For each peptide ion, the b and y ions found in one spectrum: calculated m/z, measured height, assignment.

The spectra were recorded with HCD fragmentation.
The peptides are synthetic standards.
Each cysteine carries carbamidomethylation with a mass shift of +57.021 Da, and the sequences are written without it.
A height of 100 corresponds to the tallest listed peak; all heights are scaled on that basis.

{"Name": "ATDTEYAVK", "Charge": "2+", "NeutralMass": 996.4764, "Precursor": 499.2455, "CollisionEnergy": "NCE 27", "mz": [147.1128, 173.0921, 246.1812, 288.1190, 317.2183, 355.6896, 389.1667, 413.2031, 463.7269, 480.2816, 518.2093, 609.3243, 681.2726, 710.3719, 752.3098, 825.3989, 851.3781, 926.4465], "intensity": [12, 42, 5, 3, 6, 1, 2, 1, 10, 12, 1, 13, 1, 34, 1, 100, 1, 12], "annotation": ["y1+", "b2+", "y2+", "b3+", "y3+", "y6++", "b4+", "y7++", "y8++", "y4+", "b5+", "y5+", "b6+", "y6+", "b7+", "y7+", "b8+", "y8+"]}

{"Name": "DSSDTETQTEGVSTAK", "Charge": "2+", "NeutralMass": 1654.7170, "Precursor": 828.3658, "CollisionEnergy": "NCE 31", "mz": [147.1128, 203.0663, 218.1499, 290.0983, 319.1976, 405.1252, 406.2296, 505.2980, 506.1729, 562.3195, 635.2155, 691.3621, 736.2632, 792.4098, 920.4683, 1021.5161, 1150.5586, 1251.6063, 1366.6333, 1453.6653], "intensity": [12, 25, 15, 7, 16, 14, 58, 6, 19, 43, 14, 25, 5, 67, 34, 100, 37, 30, 12, 7], "annotation": ["y1+", "b2+", "y2+", "b3+", "y3+", "b4+", "y4+", "y5+", "b5+", "y6+", "b6+", "y7+", "b7+", "y8+", "y9+", "y10+", "y11+", "y12+", "y13+", "y14+"]}

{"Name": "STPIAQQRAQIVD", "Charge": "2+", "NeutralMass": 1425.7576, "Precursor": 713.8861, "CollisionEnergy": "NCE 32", "mz": [134.0448, 189.0870, 233.1132, 286.1397, 346.1973, 399.2238, 470.2609, 541.2911, 597.8331, 619.8462, 701.3940, 829.4526, 882.4792, 953.5163, 957.5112, 1028.5483, 1081.5748, 1141.6324, 1194.6589, 1238.6852], "intensity": [3, 17, 24, 7, 4, 6, 5, 17, 9, 70, 13, 18, 10, 9, 35, 100, 24, 19, 16, 36], "annotation": ["y1+", "b2+", "y2+", "b3+", "y3+", "b4+", "b5+", "b10++", "b11++", "y11++", "y6+", "y7+", "b8+", "b9+", "y8+", "y9+", "b10+", "y10+", "b11+", "y11+"]}

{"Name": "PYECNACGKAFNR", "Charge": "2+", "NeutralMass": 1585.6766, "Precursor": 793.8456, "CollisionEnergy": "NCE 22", "mz": [175.1190, 261.1234, 390.1660, 436.2303, 507.2674, 550.1966, 599.2662, 663.7875, 692.3839, 735.2767, 745.3192, 852.4145, 923.4516, 1037.4945, 1080.4237, 1151.4608, 1197.5251, 1298.5293, 1412.5721], "intensity": [16, 16, 30, 22, 44, 11, 20, 100, 24, 12, 38, 36, 30, 11, 30, 16, 33, 16, 13], "annotation": ["y1+", "b2+", "b3+", "y3+", "y4+", "b4+", "y10++", "y11++", "y6+", "b6+", "y12++", "y7+", "y8+", "y9+", "b9+", "b10+", "y10+", "b11+", "b12+"]}

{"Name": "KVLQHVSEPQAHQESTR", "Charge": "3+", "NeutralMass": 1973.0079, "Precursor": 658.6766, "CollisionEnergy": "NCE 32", "mz": [175.1190, 228.1707, 276.1666, 303.6897, 341.2547, 353.2239, 363.1987, 379.1830, 396.7400, 414.7016, 461.2613, 469.3133, 478.7309, 492.2412, 509.7876, 527.2573, 573.8170, 591.7785, 606.3722, 609.3355, 620.2998, 635.2946, 677.8649, 684.8287, 705.4406, 741.8942, 753.3582, 757.3588, 792.4727, 806.4155, 817.3875, 828.3959, 873.9295, 921.5153, 923.4637, 956.4544, 1053.5072, 1146.6266, 1182.5498, 1217.6637, 1269.5818, 1368.6503], "intensity": [10, 6, 2, 2, 6, 2, 12, 27, 1, 12, 10, 4, 2, 19, 4, 100, 10, 1, 15, 8, 41, 33, 7, 28, 15, 4, 56, 42, 4, 2, 8, 30, 21, 31, 10, 6, 33, 4, 2, 8, 19, 6], "annotation": ["y1+", "b2+", "y2+", "b5++", "b3+", "b6++", "y3+", "y6++", "b7++", "y7++", "b8++", "b4+", "y8++", "y4+", "b9++", "y9++", "b10++", "y10++", "b5+", "b11++", "y5+", "y11++", "b12++", "y12++", "b6+", "b13++", "y13++", "y6+", "b7+", "b14++", "y14++", "y7+", "y15++", "b8+", "y16++", "y8+", "y9+", "b10+", "y10+", "b11+", "y11+", "y12+"]}

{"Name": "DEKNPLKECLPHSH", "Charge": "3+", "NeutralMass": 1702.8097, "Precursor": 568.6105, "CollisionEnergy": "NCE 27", "mz": [156.0768, 239.1139, 243.1088, 245.0768, 373.1718, 375.6712, 380.1677, 440.1925, 477.2205, 477.7482, 487.2147, 504.2400, 557.7635, 560.7820, 584.2675, 590.3045, 609.3084, 614.3055, 666.3299, 697.3515, 730.3774, 731.3614, 750.3351, 774.8774, 825.4465, 879.3777, 1007.4727], "intensity": [100, 5, 27, 16, 14, 4, 4, 6, 62, 7, 18, 15, 6, 9, 7, 9, 79, 14, 59, 16, 29, 29, 19, 22, 6, 21, 11], "annotation": ["y1+", "y4++", "y2+", "b2+", "b3+", "y6++", "y3+", "y7++", "y4+", "b8++", "b4+", "y8++", "b9++", "y9++", "b5+", "y5+", "y10++", "b10++", "y11++", "b6+", "y12++", "b12++", "y6+", "b13++", "b7+", "y7+", "y8+"]}

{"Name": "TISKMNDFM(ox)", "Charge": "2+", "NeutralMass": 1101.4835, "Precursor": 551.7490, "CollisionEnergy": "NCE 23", "mz": [166.0532, 215.1390, 302.1711, 313.1216, 395.6918, 428.1486, 430.2660, 444.6831, 469.2260, 501.2252, 542.1915, 561.3065, 673.2320, 675.3494, 790.3763, 801.3270, 888.3590, 937.4448, 1001.4431], "intensity": [34, 35, 2, 10, 1, 3, 1, 1, 1, 3, 2, 2, 2, 3, 9, 4, 100, 14, 1], "annotation": ["y1+", "b2+", "b3+", "y2+", "b7++", "y3+", "b4+", "y7++", "b8++", "y8++", "y4+", "b5+", "y5+", "b6+", "b7+", "y6+", "y7+", "b8+", "y8+"]}

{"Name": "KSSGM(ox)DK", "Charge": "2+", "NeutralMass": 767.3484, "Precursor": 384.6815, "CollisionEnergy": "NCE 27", "mz": [147.1128, 216.1343, 254.1152, 262.1397, 303.1663, 409.1751, 466.1966, 507.2232, 553.2286, 622.2501, 640.2607], "intensity": [12, 3, 1, 7, 1, 2, 7, 1, 28, 14, 100], "annotation": ["y1+", "b2+", "b5++", "y2+", "b3+", "y3+", "y4+", "b5+", "y5+", "b6+", "y6+"]}

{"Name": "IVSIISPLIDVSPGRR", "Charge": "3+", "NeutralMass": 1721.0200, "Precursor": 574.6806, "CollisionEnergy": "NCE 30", "mz": [175.1190, 213.1598, 300.1918, 336.2010, 413.2758, 485.2943, 555.3250, 572.3263, 598.8409, 655.3830, 671.3947, 711.9250, 755.4410, 804.9752, 1109.6426, 1196.6746], "intensity": [3, 14, 4, 2, 1, 1, 6, 1, 14, 28, 6, 9, 100, 9, 1, 1], "annotation": ["y1+", "b2+", "b3+", "y6++", "b4+", "y4+", "y10++", "y5+", "y11++", "y12++", "y6+", "y13++", "y14++", "y15++", "y10+", "y11+"]}

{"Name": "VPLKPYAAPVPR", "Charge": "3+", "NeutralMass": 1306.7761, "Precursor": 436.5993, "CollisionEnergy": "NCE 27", "mz": [136.5895, 175.1190, 197.1284, 234.6501, 270.1686, 272.1717, 310.2125, 349.7154, 385.2340, 420.7525, 435.7452, 438.3075, 468.2929, 499.7927, 539.3300, 556.3348, 604.8611, 610.3671, 698.4236, 769.4607, 773.4304, 840.4978, 870.4832, 998.5782, 1111.6622], "intensity": [1, 2, 8, 39, 5, 20, 1, 1, 3, 2, 11, 1, 100, 16, 13, 4, 25, 8, 2, 8, 3, 5, 45, 2, 1], "annotation": ["y2++", "y1+", "b2+", "y4++", "y5++", "y2+", "b3+", "b6++", "b7++", "b8++", "y8++", "b4+", "y4+", "y9++", "y5+", "y10++", "y11++", "y6+", "b6+", "b7+", "y7+", "b8+", "y8+", "y9+", "y10+"]}

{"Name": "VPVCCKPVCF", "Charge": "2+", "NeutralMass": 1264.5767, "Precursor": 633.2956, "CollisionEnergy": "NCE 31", "mz": [166.0863, 197.1284, 296.1969, 326.1169, 421.2066, 425.1853, 456.2275, 470.7408, 485.7008, 522.2381, 535.2350, 550.7561, 583.7614, 616.2582, 650.3331, 744.3531, 810.3637, 841.4059, 940.4743, 970.3943, 1069.4628, 1100.5050, 1166.5155], "intensity": [5, 49, 6, 46, 5, 1, 5, 2, 6, 21, 4, 6, 100, 3, 9, 12, 13, 15, 10, 49, 25, 1, 9], "annotation": ["y1+", "b2+", "b3+", "y2+", "b7++", "y3+", "b4+", "b8++", "y7++", "y4+", "y8++", "b9++", "y9++", "b5+", "y5+", "b6+", "y6+", "b7+", "b8+", "y7+", "y8+", "b9+", "y9+"]}

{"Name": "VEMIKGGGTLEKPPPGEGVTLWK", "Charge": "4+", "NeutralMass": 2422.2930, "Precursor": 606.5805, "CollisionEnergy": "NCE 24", "mz": [147.1128, 229.1183, 274.1656, 323.6998, 333.1921, 352.2105, 360.1588, 415.2287, 416.7318, 437.2286, 445.2425, 446.2762, 447.5796, 473.2428, 479.9294, 479.9305, 493.7689, 493.7706, 512.2814, 517.6241, 531.2886, 542.2953, 547.3239, 551.3066, 558.2919, 574.3028, 590.8217, 593.3099, 622.3394, 646.3923, 651.0264, 654.8691, 670.8658, 688.7211, 703.4138, 719.3904, 719.3922, 732.4013, 775.4155, 775.9325, 796.4293, 832.4564, 854.9670, 860.9506, 873.4499, 889.4613, 889.4778, 911.9885, 976.0360, 986.5306, 986.5339, 1083.5834, 1115.5765, 1180.6361], "intensity": [3, 45, 1, 1, 4, 1, 3, 1, 1, 1, 1, 2, 1, 2, 5, 5, 2, 2, 1, 2, 1, 1, 12, 1, 1, 2, 25, 4, 1, 1, 10, 4, 1, 14, 9, 9, 9, 100, 40, 5, 2, 2, 1, 2, 3, 9, 9, 5, 2, 3, 3, 2, 1, 3], "annotation": ["y1+", "b2+", "y4++", "y5++", "y2+", "y6++", "b3+", "b12+++", "y7++", "b9++", "y8++", "y3+", "b13+++", "b4+", "y13+++", "b14+++", "y9++", "b10++", "b15+++", "y14+++", "b16+++", "y10++", "y4+", "y15+++", "b11++", "b17+++", "y11++", "b18+++", "b12++", "y5+", "y19+++", "y12++", "b13++", "y20+++", "y6+", "y13++", "b14++", "y21+++", "y22+++", "y14++", "b16++", "y7+", "y16++", "b17++", "b9+", "b18++", "y8+", "y18++", "y19++", "y9+", "b10+", "y10+", "b11+", "y11+"]}

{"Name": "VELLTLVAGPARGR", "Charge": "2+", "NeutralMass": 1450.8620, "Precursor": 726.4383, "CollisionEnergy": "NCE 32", "mz": [175.1190, 229.1183, 232.1404, 342.2024, 448.7749, 455.2864, 499.2987, 555.8408, 556.3314, 556.3341, 612.3828, 613.3528, 669.4182, 676.9041, 684.3900, 783.4584, 896.5425, 896.5452, 997.5901], "intensity": [26, 79, 18, 83, 11, 9, 12, 17, 37, 37, 100, 31, 12, 16, 47, 34, 30, 30, 36], "annotation": ["y1+", "b2+", "y2+", "b3+", "y9++", "b4+", "y10++", "y11++", "y5+", "b5+", "y12++", "y6+", "b6+", "y13++", "y7+", "y8+", "y9+", "b9+", "y10+"]}